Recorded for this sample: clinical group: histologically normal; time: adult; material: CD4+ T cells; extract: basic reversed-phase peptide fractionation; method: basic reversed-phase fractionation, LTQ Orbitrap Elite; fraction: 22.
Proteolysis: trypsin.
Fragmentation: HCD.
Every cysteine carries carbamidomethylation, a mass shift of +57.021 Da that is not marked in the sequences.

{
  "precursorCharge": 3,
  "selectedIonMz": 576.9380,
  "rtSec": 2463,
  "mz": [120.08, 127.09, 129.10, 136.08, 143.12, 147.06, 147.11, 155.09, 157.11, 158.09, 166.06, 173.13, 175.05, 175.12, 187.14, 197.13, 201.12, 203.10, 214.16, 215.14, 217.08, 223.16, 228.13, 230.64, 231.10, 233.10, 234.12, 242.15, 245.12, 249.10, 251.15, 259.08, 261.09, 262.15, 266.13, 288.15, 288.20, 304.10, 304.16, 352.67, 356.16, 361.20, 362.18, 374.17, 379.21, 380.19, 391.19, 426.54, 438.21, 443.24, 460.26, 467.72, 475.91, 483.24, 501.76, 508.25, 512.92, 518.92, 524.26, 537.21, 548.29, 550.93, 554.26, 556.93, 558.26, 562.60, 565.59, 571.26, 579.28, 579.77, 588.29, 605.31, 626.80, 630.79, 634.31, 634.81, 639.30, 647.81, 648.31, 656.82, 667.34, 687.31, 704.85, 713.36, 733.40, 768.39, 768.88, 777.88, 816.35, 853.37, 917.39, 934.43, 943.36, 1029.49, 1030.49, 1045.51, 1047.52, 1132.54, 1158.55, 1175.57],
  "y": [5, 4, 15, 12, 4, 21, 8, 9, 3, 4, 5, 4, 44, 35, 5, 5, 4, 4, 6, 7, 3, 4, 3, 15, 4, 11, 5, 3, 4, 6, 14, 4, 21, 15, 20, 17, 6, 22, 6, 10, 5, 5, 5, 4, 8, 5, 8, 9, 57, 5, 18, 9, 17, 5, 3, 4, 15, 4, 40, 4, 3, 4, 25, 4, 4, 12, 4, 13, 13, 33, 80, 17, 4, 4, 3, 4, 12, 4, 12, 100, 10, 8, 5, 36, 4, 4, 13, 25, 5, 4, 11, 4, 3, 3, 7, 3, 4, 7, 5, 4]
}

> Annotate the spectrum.
147.06 is a1, 157.11 is y1-H2O, 158.09 is y1-NH3, 175.05 is b1, 175.12 is y1, 187.14 is int(LT-CO), 197.13 is int(LT-H2O), 203.10 is int(TE-CO), 214.16 is int(QL-CO), 215.14 is int(LT), 223.16 is int(LH-CO), 230.64 is y3(2+), 231.10 is int(TE), 242.15 is int(QL), 251.15 is int(LH), 266.13 is int(HQ), 288.15 is y4(2+), 304.10 is b2, 304.16 is y2, 352.67 is y5(2+), 362.18 is int(ELH-H2O), 379.21 is int(LHQ), 380.19 is int(ELH), 438.21 is y10(3+), 443.24 is y3-NH3, 460.26 is y3, 467.72 is y7(2+), 475.91 is y11(3+), 508.25 is int(ELHQ), 518.92 is y12(3+), 524.26 is y8(2+), 558.26 is y4-NH3, 571.26 is p-NH3(3+), 579.28 is y9-H2O(2+), 579.77 is y9-NH3(2+), 588.29 is y9(2+), 647.81 is y10-H2O(2+), 648.31 is y10-NH3(2+), 656.82 is y10(2+), 687.31 is y5-NH3, 704.85 is y11-NH3(2+), 713.36 is y11(2+), 768.88 is y12-H2O(2+), 777.88 is y12(2+), 816.35 is y6-NH3, 917.39 is y7-NH3, 934.43 is y7, 1029.49 is y8-H2O, 1030.49 is y8-NH3, 1047.52 is y8, 1158.55 is y9-NH3, 1175.57 is y9

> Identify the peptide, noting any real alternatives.
(carb)-MELHQLTEEDRER, 99%